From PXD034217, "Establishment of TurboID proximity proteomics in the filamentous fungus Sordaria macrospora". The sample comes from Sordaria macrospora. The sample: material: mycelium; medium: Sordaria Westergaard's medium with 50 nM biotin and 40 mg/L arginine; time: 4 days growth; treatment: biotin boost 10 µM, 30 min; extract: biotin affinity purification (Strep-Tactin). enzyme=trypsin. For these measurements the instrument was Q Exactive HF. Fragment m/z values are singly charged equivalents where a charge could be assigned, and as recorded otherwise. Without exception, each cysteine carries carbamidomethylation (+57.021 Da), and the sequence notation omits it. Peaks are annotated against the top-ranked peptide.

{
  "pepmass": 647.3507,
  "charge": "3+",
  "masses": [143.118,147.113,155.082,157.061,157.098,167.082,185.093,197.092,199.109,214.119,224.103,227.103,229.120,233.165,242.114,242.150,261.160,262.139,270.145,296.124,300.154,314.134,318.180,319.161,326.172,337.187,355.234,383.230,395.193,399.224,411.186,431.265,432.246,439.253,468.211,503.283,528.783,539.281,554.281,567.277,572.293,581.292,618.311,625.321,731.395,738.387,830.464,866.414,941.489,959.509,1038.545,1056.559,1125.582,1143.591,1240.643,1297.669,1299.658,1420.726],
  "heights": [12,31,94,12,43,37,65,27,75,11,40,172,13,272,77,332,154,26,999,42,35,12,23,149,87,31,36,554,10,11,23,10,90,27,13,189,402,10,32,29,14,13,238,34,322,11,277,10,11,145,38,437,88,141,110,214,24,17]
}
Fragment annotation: b3 (270.15) | b4 (383.23) | y10 (1056.56) | y10 2+ (528.78) | a3 (242.15) | y7 (731.40) | y8 (830.46) | internal IF-CO (233.17) | y6 (618.31) | y13 (1297.67) | y5 (503.28) | internal PE (227.10) | internal IF (261.16) | y3 (319.16) | y9 (959.51) | y11 (1143.59) | y12 (1240.64) | internal GP (155.08) | y4 (432.25) | y11-H2O (1125.58) | internal PEV (326.17) | internal GPS (242.11) | internal PE-CO (199.11) | internal PS (185.09) | internal PS-CO (157.10) | internal SPE-H2O (296.12) | internal GPS-H2O (224.10) | y10-H2O (1038.55) | internal PS-H2O (167.08) | a4 (355.23) | internal IDA (300.15) | internal PEVIDA (625.32) | internal PEVID (554.28) | y1 (147.11) | internal PEVI (439.25) | y2 (262.14) | internal PSPE (411.19) | internal FIG (318.18) | y11 2+ (572.29) | internal EV (229.12) | internal SPE (314.13) | b2 (157.06) | y9-H2O (941.49) | internal VIDA (399.22) | internal GLIF (431.27)
Plausible peptides:
* [Formyl]-AGLIFIGPSPEVIDALGDK (90%)
Molecular formula: C89H142N20O28
Cleavages seen: 16 of 18
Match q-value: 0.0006
Source protein: Pyruvate carboxylase (SMACR_05967, A0A8S8ZUM7)
Position in protein: 121-139
Organism: Sordaria macrospora
Neutral mass: 1939.030 Da
Stretches of unproven order: A1-G2, F5-I6